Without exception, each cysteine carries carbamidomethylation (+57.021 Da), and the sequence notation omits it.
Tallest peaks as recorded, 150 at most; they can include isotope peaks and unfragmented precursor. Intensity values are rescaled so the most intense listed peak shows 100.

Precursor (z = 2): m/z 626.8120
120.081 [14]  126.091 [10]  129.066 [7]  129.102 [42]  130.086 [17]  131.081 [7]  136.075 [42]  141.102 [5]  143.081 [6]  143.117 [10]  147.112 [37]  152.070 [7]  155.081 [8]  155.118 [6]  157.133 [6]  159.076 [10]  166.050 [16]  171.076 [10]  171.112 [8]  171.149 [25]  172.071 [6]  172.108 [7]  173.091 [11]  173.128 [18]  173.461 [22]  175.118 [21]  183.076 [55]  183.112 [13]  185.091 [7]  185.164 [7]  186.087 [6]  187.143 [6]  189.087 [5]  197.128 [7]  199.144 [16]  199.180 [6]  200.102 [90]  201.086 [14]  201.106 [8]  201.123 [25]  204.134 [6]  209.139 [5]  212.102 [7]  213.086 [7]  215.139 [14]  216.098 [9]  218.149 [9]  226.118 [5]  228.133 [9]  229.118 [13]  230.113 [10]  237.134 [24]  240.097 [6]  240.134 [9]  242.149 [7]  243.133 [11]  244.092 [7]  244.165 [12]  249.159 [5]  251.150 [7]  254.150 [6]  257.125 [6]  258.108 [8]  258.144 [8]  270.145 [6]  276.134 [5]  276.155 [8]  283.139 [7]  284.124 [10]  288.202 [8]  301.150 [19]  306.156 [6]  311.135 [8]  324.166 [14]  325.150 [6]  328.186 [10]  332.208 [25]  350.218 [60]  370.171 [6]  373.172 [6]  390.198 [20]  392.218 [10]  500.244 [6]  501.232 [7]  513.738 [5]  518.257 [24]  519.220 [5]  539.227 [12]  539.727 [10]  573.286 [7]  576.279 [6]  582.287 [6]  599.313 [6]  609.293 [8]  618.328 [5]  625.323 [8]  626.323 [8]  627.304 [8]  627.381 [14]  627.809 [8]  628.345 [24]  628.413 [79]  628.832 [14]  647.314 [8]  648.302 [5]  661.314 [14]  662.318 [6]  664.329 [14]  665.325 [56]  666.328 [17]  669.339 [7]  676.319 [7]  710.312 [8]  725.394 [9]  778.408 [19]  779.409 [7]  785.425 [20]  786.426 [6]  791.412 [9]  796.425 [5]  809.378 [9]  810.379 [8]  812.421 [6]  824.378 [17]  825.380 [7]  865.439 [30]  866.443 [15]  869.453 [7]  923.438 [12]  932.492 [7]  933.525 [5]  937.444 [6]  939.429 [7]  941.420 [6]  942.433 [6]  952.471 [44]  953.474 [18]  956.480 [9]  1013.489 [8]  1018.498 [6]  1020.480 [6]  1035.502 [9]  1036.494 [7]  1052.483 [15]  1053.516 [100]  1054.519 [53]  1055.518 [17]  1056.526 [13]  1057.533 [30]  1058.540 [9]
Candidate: AQTSSIFQNEK, high, 99%
Monoisotopic mass: 1251.6095 Da
Mass error: -0.1 ppm
Matched intensity: 39%
Bonds covered: 9 of 10
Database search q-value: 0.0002
Order not fixed by the main ion series: A1-Q2
Assigned peaks:
imm. F: 120.081
y1-H2O: 129.102
y1-NH3: 130.086
y1: 147.112
a2: 172.108
b2-NH3: 183.076
b2: 200.102
b2 iso1: 201.106
y2-H2O: 258.144
y2: 276.155
b3-H2O: 283.139
b3-NH3: 284.124
b3: 301.150
b4-H2O: 370.171
y3-NH3: 373.172
y3: 390.198
y4-H2O: 500.244
y4-NH3: 501.232
y4: 518.257
FQNE internal: 519.220
y10-H2O(2+): 582.287
y5-H2O: 647.314
y5-NH3: 648.302
y5: 665.325
y5 iso1: 666.328
y6: 778.408
y6 iso1: 779.409
y7: 865.439
y7 iso1: 866.443
y8: 952.471
y8 iso1: 953.474
y9-H2O: 1035.502
y9: 1053.516
y9 iso1: 1054.519
y9 iso2: 1055.518
y9 iso3: 1056.526

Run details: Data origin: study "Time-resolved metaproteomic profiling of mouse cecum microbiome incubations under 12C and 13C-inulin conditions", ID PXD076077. The digest was prepared with trypsin. Fragment spectra were generated by HCD and measured on Orbitrap Fusion.